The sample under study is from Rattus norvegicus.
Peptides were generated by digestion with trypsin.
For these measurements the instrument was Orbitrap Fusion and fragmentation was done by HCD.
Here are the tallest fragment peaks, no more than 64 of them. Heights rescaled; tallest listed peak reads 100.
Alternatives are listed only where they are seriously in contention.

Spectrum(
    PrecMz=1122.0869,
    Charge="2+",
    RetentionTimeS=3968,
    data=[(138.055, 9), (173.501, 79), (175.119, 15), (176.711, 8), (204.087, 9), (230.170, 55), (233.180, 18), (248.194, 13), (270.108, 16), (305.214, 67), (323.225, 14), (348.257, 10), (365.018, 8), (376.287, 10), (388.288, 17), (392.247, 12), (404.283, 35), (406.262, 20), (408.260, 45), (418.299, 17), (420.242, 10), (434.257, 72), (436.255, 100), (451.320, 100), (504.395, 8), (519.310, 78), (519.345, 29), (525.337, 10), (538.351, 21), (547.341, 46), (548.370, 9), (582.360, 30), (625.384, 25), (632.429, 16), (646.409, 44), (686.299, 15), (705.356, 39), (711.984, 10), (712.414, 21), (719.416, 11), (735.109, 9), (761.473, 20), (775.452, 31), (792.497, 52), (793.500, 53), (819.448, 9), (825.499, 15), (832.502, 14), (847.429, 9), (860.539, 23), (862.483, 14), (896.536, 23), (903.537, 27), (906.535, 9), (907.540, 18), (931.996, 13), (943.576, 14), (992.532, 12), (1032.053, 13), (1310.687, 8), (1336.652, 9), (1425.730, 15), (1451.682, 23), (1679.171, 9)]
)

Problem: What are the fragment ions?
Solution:
  270.108 int(PGD)
  305.214 tag ion
  408.260 a1
  436.255 b1
  451.320 y1
  538.351 y2
  625.384 y3
  705.356 b4
  712.414 y4
  825.499 y5
  847.429 y14-NH3++
  896.536 y6
  1425.730 y11

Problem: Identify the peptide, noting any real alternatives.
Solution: (+304.21)-MPGDLSTDPEALSSSK(+304.21) (0.98)
Probable co-eluting peptide: (+304.21)-ELVESEC(+57.02)GGANPLMK(+304.21)/2 at m/z 1121.59, with b2 547.341, y2 582.360, b3 646.409, b4 775.452, y4 792.497, b5 862.483, y5 906.535